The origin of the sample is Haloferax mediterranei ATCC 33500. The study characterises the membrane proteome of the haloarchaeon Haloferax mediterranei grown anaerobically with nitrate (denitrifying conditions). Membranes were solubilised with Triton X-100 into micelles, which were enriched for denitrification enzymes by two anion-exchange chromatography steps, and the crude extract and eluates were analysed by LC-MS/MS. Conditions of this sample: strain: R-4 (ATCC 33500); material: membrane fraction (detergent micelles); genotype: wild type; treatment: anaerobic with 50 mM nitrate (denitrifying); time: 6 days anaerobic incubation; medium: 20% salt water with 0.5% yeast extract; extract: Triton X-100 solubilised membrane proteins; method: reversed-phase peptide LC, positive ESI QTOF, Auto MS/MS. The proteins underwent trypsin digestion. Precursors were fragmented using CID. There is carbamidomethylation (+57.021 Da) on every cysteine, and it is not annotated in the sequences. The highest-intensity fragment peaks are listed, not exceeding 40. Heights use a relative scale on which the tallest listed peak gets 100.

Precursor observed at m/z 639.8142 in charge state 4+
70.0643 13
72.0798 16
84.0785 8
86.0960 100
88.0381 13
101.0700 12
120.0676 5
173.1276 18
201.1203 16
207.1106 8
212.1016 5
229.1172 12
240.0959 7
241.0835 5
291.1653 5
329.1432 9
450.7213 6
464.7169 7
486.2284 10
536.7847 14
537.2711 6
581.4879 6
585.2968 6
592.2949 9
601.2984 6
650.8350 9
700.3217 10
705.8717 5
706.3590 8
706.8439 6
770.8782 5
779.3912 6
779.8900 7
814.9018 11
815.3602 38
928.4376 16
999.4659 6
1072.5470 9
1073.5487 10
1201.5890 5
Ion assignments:
1072.55	y9+
536.78	y9++
1201.59	y10+
601.30	y10++
650.84	y11++
779.39	y13++
814.90	y14++
486.23	b4+
585.30	b5+
700.32	b6+
815.36	b7+
928.44	b8+
464.72	b8++
999.47	b9+
592.29	y10-H2O++
706.36	y12-NH3++
770.88	y13-NH3++
229.12	internal EV
329.14	internal AEQ
70.06	immonium P
72.08	immonium V
86.10	immonium L/I
88.04	immonium D
101.07	immonium Q
779.89	y13++ 13C
1073.55	y9+ 13C
Suggested sequence: AREEVDDIAEQVEPDDEDLLKK
Probability correct: 90%
PTMs: none | Elemental formula: C107H174N28O44 | Theoretical neutral mass: 2555.2239 Da | Backbone bonds with an ion: 9 of 21 | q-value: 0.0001 | Measured neutral mass: 2555.228 Da